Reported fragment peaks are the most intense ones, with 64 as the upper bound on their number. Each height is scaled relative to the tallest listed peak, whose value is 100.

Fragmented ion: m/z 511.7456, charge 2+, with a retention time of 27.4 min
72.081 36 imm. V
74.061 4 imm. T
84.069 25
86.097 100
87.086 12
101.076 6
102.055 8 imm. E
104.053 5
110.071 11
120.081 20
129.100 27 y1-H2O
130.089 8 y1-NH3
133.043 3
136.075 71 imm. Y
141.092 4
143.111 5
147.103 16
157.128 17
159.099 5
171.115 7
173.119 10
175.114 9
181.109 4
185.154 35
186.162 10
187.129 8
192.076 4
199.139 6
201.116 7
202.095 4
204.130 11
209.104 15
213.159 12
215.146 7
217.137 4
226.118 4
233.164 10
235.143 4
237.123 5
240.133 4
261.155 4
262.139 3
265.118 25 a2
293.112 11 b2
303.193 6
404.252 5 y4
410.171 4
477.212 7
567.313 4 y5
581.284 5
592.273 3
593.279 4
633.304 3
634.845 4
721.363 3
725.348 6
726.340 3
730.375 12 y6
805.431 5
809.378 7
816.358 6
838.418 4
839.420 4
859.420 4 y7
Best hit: YEYYTVGK (98%)
Modifications: none; Mass error: +1.0 ppm; Intensity explained: 31%; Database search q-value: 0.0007; Order taken from the database: T5-K8

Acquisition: The sample originates from Musa AAB Group. Sample details: material: fruit pulp; extract: phenol extraction, ammonium acetate precipitation, tryptic digest. Digest: trypsin. The measurements were made on Q Exactive.